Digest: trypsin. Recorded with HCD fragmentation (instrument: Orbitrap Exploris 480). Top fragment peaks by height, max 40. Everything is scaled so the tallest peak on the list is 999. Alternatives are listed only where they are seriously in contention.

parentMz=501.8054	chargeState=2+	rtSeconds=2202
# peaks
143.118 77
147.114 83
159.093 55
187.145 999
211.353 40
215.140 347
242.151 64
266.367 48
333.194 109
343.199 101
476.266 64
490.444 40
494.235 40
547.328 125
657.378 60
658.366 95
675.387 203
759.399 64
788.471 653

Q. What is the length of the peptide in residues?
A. It has 8 residues.

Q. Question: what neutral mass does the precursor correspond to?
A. It comes to 1001.596 Da, via (m/z − 1.00728) × 2.

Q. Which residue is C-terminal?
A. Lysine (K).

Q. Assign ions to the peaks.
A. 147.114: y1; 333.194: y2; 547.328: y4; 675.387: y5; 788.471: y6; 215.140: b2; 657.378: y5-H2O; 658.366: y5-NH3; 187.145: a2; 242.151: internal-LQ; 343.199: internal-LQT; 159.093: imm. W

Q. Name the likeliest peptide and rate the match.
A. TLLQTLWK - secure

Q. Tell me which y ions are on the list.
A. y1, y2, y4, y5 and y6.

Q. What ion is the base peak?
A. The signal at m/z 187.145 corresponds to a2, namely the first 2 residues (TL), charge 1+, minus CO.

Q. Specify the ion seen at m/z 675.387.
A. It is y5 at m/z 675.387: the last 5 residues (QTLWK), charge 1+.